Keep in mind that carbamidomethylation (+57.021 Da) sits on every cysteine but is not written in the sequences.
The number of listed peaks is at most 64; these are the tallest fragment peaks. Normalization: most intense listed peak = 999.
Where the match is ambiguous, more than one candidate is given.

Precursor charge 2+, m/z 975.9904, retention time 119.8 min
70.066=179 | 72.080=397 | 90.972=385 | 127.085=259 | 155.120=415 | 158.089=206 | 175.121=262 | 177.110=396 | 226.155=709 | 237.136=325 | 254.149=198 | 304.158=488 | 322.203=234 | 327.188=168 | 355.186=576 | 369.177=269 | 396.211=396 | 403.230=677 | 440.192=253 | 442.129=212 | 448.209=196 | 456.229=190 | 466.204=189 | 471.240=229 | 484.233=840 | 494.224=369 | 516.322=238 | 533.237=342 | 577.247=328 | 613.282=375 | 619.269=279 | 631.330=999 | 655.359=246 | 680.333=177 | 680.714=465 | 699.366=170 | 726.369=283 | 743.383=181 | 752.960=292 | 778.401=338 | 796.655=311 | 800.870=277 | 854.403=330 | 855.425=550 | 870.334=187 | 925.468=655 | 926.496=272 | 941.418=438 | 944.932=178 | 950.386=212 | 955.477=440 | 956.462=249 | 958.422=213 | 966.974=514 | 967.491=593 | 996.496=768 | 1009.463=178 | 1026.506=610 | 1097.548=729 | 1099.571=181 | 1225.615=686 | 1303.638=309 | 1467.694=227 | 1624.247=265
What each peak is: 175.12 is y1 +R, 304.16 is y2 +E, 403.23 is y3 +V, 516.32 is y4 +L, 631.33 is y5 +D, 778.40 is y6 +F, 925.47 is y7 +F, 996.50 is y8 +A, 1097.55 is y9 +T, 1225.62 is y10 +Q, 254.15 is b3 +GPV, 484.23 is b5 +TE, 613.28 is b6 +E, 726.37 is b7 +L, 955.48 is b9 +QT, 1026.51 is b10 +A, 1303.64 is b12-NH3, 127.09 is a2, 226.16 is a3, 966.97 is precursor-H2O(2+), 967.49 is precursor-NH3(2+), 70.07 is imm(P), 72.08 is imm(V)
Top candidate: GPVTEELQTAFFDLVER
How sure: 99%
Mods: none; Formula: C88H135N21O29; Precursor mass error: -3.7 ppm; Bonds covered: 13 of 16; Source protein: Branched-chain-amino-acid aminotransferase (ilvE2, I3R1E3); Position in protein: 281-297; Species: Haloferax mediterranei; Order not fixed by the main ion series: G1-V3, T4-E5

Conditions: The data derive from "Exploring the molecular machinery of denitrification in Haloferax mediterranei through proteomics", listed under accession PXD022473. Organism(s): Haloferax mediterranei ATCC 33500. Protease for the digest: trypsin. The data were collected using CID fragmentation.